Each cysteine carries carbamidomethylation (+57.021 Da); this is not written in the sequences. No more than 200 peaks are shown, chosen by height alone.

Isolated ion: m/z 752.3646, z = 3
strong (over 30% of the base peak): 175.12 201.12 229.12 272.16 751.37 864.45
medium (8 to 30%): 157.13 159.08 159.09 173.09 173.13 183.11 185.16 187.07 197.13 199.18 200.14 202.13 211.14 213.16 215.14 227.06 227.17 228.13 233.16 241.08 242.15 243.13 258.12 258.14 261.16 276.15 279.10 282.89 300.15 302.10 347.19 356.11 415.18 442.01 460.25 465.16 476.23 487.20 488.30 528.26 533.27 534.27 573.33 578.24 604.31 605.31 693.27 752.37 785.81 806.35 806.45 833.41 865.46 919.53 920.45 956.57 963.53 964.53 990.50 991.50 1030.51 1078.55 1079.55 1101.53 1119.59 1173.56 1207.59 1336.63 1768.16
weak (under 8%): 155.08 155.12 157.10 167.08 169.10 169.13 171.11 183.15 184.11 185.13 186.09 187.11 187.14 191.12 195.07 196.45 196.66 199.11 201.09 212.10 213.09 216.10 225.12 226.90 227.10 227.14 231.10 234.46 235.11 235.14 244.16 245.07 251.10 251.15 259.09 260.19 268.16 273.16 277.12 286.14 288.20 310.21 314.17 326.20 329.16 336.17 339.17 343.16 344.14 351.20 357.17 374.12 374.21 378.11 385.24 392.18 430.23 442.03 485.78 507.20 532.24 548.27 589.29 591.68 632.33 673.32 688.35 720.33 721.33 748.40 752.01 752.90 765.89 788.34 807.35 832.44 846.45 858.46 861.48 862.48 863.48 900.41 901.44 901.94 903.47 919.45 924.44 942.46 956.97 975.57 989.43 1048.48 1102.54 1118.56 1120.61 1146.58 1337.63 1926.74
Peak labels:
159.09  imm. W
201.12  a2
202.13  a2 isotope
229.12  b2
258.14  y2-H2O
276.15  y2
300.15  internal ADL
302.10  internal DAD
329.16  internal AWA
344.14  internal EDV
347.19  y3
356.11  internal EED-H2O
374.12  internal EED
392.18  b3
415.18  internal DADL
465.16  internal YDAD
476.23  internal FAWA
487.20  internal LEED
507.20  b4
533.27  y4
534.27  y4 isotope
578.24  b5
604.31  y5
605.31  y5 isotope
693.27  b6
788.34  b7-H2O
806.35  b7
807.35  b7 isotope
846.45  y7-H2O
864.45  y7
865.46  y7 isotope
919.45  b8
963.53  y8
964.53  y8 isotope
1048.48  b9
1078.55  y9
1079.55  y9 isotope
1207.59  y10
1336.63  y11
1337.63  y11 isotope
Peptide matches:
  DLYDADLLEEDVIFAWAEK, 0.99
Elemental formula: C104H151N21O35; Calculated mass: 2254.0681 Da; Bonds covered: 15 of 18; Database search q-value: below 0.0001; Protein match: Eukaryotic translation initiation factor 5 (EIF5, A0A671WK97); Species: Sparus aurata; Stretches of unproven order: D1-L2, I13-F14, E18-K19

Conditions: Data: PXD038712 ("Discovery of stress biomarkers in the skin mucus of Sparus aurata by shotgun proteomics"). In terms of species, the sample is from Sparus aurata. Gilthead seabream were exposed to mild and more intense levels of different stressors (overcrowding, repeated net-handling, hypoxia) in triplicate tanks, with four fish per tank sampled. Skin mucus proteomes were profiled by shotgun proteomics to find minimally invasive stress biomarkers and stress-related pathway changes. The sample: material: skin mucus; treatment: hypoxia. Protease used: trypsin. MS used: Q Exactive.